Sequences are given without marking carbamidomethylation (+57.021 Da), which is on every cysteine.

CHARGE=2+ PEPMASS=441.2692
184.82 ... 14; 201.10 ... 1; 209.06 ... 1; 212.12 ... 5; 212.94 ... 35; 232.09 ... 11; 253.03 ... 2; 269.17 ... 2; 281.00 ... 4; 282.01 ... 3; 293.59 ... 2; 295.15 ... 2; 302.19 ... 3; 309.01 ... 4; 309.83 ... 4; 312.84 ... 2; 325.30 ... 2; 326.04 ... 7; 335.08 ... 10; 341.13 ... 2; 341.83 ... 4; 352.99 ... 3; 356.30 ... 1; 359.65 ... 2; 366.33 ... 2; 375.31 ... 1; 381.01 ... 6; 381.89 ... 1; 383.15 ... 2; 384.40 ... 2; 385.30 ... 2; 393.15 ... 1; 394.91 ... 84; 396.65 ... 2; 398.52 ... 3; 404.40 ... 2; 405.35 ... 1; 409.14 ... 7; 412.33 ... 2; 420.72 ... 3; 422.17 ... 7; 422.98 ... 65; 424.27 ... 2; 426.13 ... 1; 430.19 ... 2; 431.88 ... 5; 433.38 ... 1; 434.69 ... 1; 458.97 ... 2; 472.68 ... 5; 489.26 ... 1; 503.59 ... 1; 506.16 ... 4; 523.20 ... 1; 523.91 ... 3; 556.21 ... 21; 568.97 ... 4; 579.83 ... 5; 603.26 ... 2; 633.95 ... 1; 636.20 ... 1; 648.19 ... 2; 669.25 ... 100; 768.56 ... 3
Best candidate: IVIFSFR
How sure: 85%
Could also be: none found
PTMs: none
Elemental formula: C44H68N10O9
Monoisotopic mass: 880.5171 Da
Protein: Rqc2 homolog RqcH (rqcH, A0A2T5IL44)
Position in protein: 99-105
Organism: Trichococcus patagoniensis
Annotation: 184.82 = a2; 212.94 = b2; 335.08 = y5^2+; 409.14 = y3; 556.21 = y4; 669.25 = y5

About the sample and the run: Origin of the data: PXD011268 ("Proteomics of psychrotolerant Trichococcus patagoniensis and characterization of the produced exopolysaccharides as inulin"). The origin of the sample is Trichococcus patagoniensis. The sample: strain: DSM 18806T; material: cells; treatment: growth at 0 °C; extract: French press lysate, in-gel tryptic digest; fraction: gel slice b. The peptides come from proteins digested with trypsin. Acquired on LTQ Orbitrap with CID. The fragment scans are low resolution (about ±0.5 m/z).